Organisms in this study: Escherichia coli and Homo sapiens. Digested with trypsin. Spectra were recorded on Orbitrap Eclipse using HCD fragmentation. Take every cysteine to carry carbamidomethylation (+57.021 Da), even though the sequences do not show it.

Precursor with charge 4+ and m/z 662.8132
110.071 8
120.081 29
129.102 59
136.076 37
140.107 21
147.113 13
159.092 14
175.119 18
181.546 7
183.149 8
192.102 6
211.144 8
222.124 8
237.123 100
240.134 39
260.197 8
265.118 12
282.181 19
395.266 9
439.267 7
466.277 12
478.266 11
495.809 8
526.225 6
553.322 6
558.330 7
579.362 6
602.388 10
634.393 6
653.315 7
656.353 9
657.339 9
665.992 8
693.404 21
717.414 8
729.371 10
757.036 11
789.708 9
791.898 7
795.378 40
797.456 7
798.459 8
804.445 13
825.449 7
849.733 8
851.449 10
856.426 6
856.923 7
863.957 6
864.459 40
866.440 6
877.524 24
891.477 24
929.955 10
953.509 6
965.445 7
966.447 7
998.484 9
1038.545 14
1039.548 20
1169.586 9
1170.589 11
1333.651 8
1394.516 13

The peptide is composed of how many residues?
21 residues long.

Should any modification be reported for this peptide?
Yes, the peptide carries propionylation on K16.

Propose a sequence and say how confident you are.
TYDATTHFETTCDDIK(+56.03)NIYKR - 0.90

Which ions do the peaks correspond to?
110.071 immonium H, 120.081 immonium F, 136.076 immonium Y, 175.119 y1, 237.123 a2, 265.118 b2, 439.267 y6(2+), 466.277 y3, 495.809 y7(2+), 553.322 y8(2+), 579.362 y4, 665.992 y15(3+), 693.404 y5, 757.036 y18(3+), 791.898 y12(2+), 795.378 y19(3+), 849.733 y20(3+), 856.426 y13(2+), 856.923 y13(2+) isotope, 877.524 y6, 929.955 y14(2+), 998.484 y15(2+)

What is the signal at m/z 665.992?
For m/z 665.992, the assignment is y15(3+): the last 15 residues (HFETTCDDIKNIYKR), charge 3+.